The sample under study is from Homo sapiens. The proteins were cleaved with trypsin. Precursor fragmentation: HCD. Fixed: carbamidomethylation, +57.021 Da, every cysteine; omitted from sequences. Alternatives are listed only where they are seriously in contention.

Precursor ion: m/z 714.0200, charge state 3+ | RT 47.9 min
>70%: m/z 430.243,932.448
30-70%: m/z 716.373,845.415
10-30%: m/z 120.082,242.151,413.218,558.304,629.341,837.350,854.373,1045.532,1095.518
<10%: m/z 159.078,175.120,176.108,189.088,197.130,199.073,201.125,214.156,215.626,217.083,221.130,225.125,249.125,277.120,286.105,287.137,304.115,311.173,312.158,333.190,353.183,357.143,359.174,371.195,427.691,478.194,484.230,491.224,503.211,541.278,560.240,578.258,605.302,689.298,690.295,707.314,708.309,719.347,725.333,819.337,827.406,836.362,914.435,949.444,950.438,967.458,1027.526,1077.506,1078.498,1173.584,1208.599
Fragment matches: 175.12 -> y1 +R | 333.19 -> y3 +GT | 430.24 -> y4 +P | 215.63 -> y4(2+) | 558.30 -> y5 +Q | 629.34 -> y6 +A | 716.37 -> y7 +S | 845.42 -> y8 +E | 932.45 -> y9 +S | 1045.53 -> y10 +I | 1173.58 -> y11 +Q | 249.13 -> b2 +FT | 491.22 -> b4 +QN | 578.26 -> b5 +S | 725.33 -> b6 +F | 854.37 -> b7 +E | 967.46 -> b8 +L | 1095.52 -> b9 +Q | 1208.60 -> b10 +I | 413.22 -> y4-17 | 541.28 -> y5-17 | 827.41 -> y8-18 | 914.44 -> y9-18 | 1027.53 -> y10-18 | 359.17 -> b3-18 | 707.31 -> b6-18 | 708.31 -> b6-17 | 836.36 -> b7-18 | 837.35 -> b7-17 | 949.44 -> b8-18 | 950.44 -> b8-17 | 1077.51 -> b9-18 | 1078.50 -> b9-17 | 221.13 -> a2 | 159.08 -> internal SA | 189.09 -> internal SE-28 | 199.07 -> internal SE-18 | 201.13 -> internal IS | 214.16 -> internal LQ-28 | 217.08 -> internal SE | 242.15 -> internal LQ | 277.12 -> internal FE | 286.11 -> internal SES-18 | 287.14 -> internal SAQ | 304.12 -> internal SES | 353.18 -> internal ELQ-18 | 371.20 -> internal ELQ | 478.19 -> internal NSFE | 120.08 -> imm F
Candidates:
1) FTQNSFELQISESAQPGTR (0.99)
Modified residues: none
Precursor error: +7.0 ppm
Intensity explained: 92%
Bonds covered: 15 of 18
Measured neutral mass: 2139.038 Da
Stretches of unproven order: F1-T2, Q3-N4, G17-T18